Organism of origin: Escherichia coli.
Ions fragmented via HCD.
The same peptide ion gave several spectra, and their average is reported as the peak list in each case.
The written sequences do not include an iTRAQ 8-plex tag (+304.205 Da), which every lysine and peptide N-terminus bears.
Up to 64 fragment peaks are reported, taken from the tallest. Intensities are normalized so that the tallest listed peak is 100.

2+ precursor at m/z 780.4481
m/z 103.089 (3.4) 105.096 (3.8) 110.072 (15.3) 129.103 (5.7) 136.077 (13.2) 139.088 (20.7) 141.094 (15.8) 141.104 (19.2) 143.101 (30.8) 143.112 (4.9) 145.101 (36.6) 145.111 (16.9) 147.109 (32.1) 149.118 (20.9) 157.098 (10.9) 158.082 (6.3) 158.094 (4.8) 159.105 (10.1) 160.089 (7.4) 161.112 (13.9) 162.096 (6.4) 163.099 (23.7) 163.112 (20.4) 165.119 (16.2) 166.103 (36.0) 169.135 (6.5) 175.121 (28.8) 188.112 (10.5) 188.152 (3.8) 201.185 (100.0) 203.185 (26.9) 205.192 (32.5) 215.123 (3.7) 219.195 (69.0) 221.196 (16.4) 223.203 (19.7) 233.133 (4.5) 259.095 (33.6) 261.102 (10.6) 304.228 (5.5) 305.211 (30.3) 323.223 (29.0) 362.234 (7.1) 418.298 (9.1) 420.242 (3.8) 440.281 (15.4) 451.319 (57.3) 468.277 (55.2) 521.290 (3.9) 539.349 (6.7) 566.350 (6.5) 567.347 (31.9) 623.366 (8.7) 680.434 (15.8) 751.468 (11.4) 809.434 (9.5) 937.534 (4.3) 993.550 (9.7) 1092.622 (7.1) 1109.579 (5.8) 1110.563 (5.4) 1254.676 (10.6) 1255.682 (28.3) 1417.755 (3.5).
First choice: YVLAGEGN[Deamidated]K (0.99)
Modified residues: deamidation on N8
Elemental formula: C56[13C]14H114N16[15N]2O21
Bonds covered: 7 of 8
Protein: Enolase (eno, P0A6P9)
Position in protein: 258-266
Protein's organism: Escherichia coli
Annotated peaks:
451.319,y1
468.277,b1
567.347,b2
305.211,whole tag
680.434,b3
440.281,a1
136.077,Imm-Y
751.468,b4
993.550,y7
809.434,y5
623.366,y3
1092.622,y8
539.349,a2
566.350,y2
1109.579,b8
937.534,b6